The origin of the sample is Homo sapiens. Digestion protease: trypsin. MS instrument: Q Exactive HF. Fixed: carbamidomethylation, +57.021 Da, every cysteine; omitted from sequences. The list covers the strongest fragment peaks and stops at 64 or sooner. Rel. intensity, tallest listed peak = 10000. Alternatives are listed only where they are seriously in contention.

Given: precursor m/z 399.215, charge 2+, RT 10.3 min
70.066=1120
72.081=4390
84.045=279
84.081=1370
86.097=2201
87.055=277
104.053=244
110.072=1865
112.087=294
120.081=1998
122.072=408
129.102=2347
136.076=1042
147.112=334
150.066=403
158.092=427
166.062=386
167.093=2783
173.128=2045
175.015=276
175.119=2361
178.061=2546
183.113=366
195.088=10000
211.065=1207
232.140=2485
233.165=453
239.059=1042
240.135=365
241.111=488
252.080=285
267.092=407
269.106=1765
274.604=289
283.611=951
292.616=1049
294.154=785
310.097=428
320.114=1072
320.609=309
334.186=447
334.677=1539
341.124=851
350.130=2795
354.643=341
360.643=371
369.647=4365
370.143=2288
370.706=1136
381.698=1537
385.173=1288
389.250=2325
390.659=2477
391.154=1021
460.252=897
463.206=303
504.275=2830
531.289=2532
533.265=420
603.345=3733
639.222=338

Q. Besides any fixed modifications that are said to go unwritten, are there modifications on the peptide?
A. Yes. Reportable: deamidation on N4.

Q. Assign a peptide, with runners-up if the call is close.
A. GHVN(deam)ITR (confident, 99%)

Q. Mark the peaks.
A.
72.081: immonium V
86.097: immonium L/I
110.072: immonium H
112.087: immonium R-NH3
158.092: y1-NH3
167.093: a2
175.119: y1
195.088: b2
294.154: b3
370.706: y6++
389.250: y3
504.275: y4
603.345: y5

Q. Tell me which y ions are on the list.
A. y1, y3, y4, y5 and y6.

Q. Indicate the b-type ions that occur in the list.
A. b2 and b3.